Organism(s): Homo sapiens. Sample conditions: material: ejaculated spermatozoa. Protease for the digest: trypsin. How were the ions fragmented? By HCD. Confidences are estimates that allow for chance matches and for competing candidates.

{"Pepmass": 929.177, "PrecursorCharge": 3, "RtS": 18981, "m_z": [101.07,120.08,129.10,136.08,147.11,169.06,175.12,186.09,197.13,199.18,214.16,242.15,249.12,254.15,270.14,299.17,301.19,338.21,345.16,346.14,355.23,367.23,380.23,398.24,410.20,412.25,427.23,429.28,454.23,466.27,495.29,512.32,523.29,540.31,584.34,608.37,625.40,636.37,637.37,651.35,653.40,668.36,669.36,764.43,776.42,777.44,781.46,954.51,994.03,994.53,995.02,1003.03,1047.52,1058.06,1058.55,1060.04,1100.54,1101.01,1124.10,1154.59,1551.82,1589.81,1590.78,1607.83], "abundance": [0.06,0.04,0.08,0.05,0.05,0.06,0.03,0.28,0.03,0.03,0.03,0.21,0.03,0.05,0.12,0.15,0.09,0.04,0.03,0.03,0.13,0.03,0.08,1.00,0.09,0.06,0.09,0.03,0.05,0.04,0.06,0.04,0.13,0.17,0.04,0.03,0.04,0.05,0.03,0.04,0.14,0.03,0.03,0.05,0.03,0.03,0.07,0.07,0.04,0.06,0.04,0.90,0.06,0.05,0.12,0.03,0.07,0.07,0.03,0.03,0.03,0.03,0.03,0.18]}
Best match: GQIQLLQPPATSPLLQGSKEDSVPPGK
Posterior probability: 90%
Theoretical neutral mass: 2784.5022 Da
Share of listed intensity explained: 79%
Species: Homo sapiens
Neutral mass: 2784.509 Da
Peaks accounted for:
mz,ion
147.11,y1
301.19,y3
398.24,y4
584.34,y6
1551.82,y15
776.42,y15²⁺
954.51,y19²⁺
1003.03,y20²⁺
186.09,b2
299.17,b3
427.23,b4
540.31,b5
653.40,b6
781.46,b7
129.10,y1-H2O
380.23,y4-H2O
994.03,y20-H2O²⁺
1058.06,y21-H2O²⁺
1058.55,y21-NH3²⁺
169.06,b2-NH3
410.20,b4-NH3
523.29,b5-NH3
636.37,b6-NH3
764.43,b7-NH3
512.32,a5
625.40,a6
197.13,int. VP
214.16,int. QI-CO
242.15,int. QI
270.14,int. PAT
355.23,int. IQL
412.25,int. LLQG
454.23,int. PPATS
101.07,imm(Q)
994.53,y20-H2O²⁺ 13C